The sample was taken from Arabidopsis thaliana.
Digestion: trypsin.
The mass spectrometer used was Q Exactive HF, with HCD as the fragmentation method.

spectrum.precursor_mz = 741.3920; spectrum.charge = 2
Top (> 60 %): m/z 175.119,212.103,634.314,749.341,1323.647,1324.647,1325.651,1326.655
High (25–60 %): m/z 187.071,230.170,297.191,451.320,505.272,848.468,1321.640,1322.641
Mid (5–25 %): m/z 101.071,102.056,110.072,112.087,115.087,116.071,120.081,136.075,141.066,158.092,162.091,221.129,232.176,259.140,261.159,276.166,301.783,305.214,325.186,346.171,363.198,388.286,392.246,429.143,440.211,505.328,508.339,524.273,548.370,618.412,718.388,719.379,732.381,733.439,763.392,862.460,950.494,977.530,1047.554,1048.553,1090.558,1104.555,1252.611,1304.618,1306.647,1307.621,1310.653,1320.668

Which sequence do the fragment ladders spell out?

The precursor at m/z 741.3920, charge 2+, has a neutral mass of 1480.769 Da.

The y ladder begins at 19.018 (water plus a proton) and is read from the C-terminus:
y1 175.119: +156.101 = R
y2 276.166: +101.047 = T
y3 363.198: +87.032 = S
y5 505.272: +142.074 = possibly A + A
y6 634.314: +129.042 = E
y7 749.341: +115.027 = D
Remainder from the last y ion to MH+: 732.44 = a gap, not read here

b ions in order from the N-terminus, measured from a proton (1.007):
b1 392.246: +391.239 = S with the terminal +304.21
b2 505.328: +113.082 = L/I
b3 618.412: +113.084 = L/I
b4 733.439: +115.027 = D
b5 848.468: +115.029 = D
b7 1048.553: +200.085 = a gap that could be A + E

Given the precursor mass, the b ion at 1048.553 and the y ion at 505.272 break bonds that are 71.04 apart: A
Given the precursor mass, the b ion at 1048.553 and the y ion at 363.198 break bonds that are 71.03 apart: A

Match: (+304.21)-SLLDDEAASTR, calculated mass 1480.769 Da. Note that the steps do not separate L from I.

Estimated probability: 0.99
Ion assignments: [(102.06, "imm. E"), (112.09, "imm. R-NH3"), (158.09, "y1-NH3"), (175.12, "y1"), (259.14, "y2-NH3"), (276.17, "y2"), (305.21, "cleaved tag"), (346.17, "y3-NH3"), (363.20, "y3"), (392.25, "b1"), (505.27, "y5"), (505.33, "b2"), (618.41, "b3"), (634.31, "y6"), (732.38, "parent-H2O++"), (733.44, "b4"), (749.34, "y7"), (848.47, "b5"), (1048.55, "b7")]